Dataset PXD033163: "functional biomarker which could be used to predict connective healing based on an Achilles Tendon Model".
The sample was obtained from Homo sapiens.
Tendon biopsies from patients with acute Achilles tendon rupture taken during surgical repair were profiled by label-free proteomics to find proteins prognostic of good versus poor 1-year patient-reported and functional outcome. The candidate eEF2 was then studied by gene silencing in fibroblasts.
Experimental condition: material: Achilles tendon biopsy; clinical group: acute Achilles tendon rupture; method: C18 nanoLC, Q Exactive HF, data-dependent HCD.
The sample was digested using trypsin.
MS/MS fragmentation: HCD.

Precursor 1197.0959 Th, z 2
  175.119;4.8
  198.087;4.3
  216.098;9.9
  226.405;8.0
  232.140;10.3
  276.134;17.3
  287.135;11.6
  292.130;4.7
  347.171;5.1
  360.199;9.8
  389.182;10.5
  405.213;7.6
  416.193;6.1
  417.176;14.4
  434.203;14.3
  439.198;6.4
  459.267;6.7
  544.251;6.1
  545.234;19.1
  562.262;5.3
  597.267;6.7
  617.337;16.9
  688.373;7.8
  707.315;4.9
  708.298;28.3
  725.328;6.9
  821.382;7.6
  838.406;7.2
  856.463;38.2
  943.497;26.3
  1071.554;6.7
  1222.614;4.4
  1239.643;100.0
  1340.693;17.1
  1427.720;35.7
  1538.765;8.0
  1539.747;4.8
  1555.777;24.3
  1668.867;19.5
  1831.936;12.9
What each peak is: {"175.119": "y1", "232.140": "y2", "360.199": "y3", "459.267": "y4", "617.337": "y6", "688.373": "y7", "856.463": "y9", "943.497": "y10", "1071.554": "y11", "1239.643": "y13", "1340.693": "y14", "1427.720": "y15", "1555.777": "y16", "1668.867": "y17", "1831.936": "y18", "216.098": "b2", "287.135": "b3", "434.203": "b4", "562.262": "b5", "725.328": "b6", "838.406": "b7", "1222.614": "y13-NH3", "1538.765": "y16-NH3", "198.087": "b2-H2O", "416.193": "b4-H2O", "417.176": "b4-NH3", "544.251": "b5-H2O", "545.234": "b5-NH3", "707.315": "b6-H2O", "708.298": "b6-NH3", "821.382": "b7-NH3", "276.134": "internal-FQ", "292.130": "internal-QY", "347.171": "internal-AFQ", "405.213": "internal-QYL", "439.198": "internal-FQY"}
Possible identities: {"QSAFQYLQSTPAQSPAAGTVQGR": 0.99}
Modified residues: none
Monoisotopic mass: 2392.1771 Da
Share of listed intensity explained: 95%
Cleavages seen: 18 of 22
From protein: Cartilage intermediate layer protein 1 (CILP, O75339)
Position in protein: 1127-1149
Observed mass: 2392.177 Da
Order taken from the database: Q1-S2, P11-A12, P15-A16, G18-T19